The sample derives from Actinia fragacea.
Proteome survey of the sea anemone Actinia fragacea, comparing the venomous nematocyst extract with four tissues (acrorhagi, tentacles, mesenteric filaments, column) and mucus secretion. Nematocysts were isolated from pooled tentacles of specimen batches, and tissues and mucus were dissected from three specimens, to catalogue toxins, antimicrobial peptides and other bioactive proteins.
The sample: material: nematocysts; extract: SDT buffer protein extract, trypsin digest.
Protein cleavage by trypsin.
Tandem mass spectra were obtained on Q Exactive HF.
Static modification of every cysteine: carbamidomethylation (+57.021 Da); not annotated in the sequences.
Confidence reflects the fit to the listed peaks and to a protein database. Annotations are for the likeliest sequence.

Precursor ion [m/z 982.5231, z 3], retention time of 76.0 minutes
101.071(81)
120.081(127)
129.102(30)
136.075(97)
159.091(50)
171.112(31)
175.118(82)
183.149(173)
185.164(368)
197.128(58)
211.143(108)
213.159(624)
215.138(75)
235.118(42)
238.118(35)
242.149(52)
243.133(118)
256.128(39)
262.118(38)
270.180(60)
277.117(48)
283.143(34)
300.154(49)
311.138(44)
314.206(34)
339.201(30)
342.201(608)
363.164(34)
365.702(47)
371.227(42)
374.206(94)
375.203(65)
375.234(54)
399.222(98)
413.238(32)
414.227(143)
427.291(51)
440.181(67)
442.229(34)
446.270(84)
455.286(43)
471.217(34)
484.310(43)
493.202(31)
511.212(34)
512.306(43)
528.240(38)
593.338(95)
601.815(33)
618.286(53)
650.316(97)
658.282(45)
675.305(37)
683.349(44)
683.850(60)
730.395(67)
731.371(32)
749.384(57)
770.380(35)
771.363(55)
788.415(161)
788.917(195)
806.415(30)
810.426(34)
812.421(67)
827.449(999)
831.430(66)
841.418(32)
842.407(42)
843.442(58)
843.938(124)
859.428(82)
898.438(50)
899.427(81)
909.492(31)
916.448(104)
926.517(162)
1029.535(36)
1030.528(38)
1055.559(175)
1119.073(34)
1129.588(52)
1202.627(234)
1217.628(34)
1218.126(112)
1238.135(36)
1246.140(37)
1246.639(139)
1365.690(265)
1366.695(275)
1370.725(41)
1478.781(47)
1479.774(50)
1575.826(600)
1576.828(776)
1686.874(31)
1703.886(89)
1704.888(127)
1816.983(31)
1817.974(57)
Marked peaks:
175.118 y1
375.234 y3
446.270 y4
593.338 y5
730.395 y6
365.702 y6²⁺
827.449 y7
414.227 y7²⁺
926.517 y8
1055.559 y9
1202.627 y10
601.815 y10²⁺
1365.690 y11
683.349 y11²⁺
1478.781 y12
1575.826 y13
788.415 y13²⁺
1703.886 y14
1816.983 y15
1217.628 y21²⁺
1246.140 y22²⁺
213.159 b2
342.201 b3
455.286 b4
512.306 b5
1129.588 b11
1370.725 b13
810.426 y7-NH3
909.492 y8-NH3
731.371 y12-NH3²⁺
843.442 y14-H2O²⁺
843.938 y14-NH3²⁺
185.164 a2
314.206 a3
427.291 a4
484.310 a5
171.112 int IG
183.149 int PI-CO
197.128 int VP
211.143 int PI
215.138 int LE-CO
235.118 int PH
238.118 int GPT-H2O
242.149 int LQ
243.133 int LE
256.128 int GPT
262.118 int NF
277.117 int FE
283.143 int YF-CO
300.154 int EIG
311.138 int YF
339.201 int LQP
363.164 int TNF
374.206 int PIY
375.203 int NFL
413.238 int LEIG
440.181 int YFE
471.217 int PTGTN
618.286 int PTGTNF
650.316 int PIYFE
749.384 int PIYFEV
101.071 imm Q
120.081 imm F
136.075 imm Y
683.850 y11²⁺ M+1
788.917 y13²⁺ M+1
1366.695 y11 M+1
1479.774 y12 M+1
1576.828 y13 M+1
1704.888 y14 M+1
1817.974 y15 M+1
Possible identities:
1. VLEIGPTGTNFLQPIYFEVPHFASLR: 99%
Theoretical neutral mass: 2944.5487 Da
Cleavages seen: 18 of 25
Protein: Ankyrin-3-like (LOC116290152, A0A6P8H994)
Position in protein: 1017-1042
Neutral mass: 2944.547 Da
Residues whose order the peaks leave open: V1-L2, P6-F11, S24-L25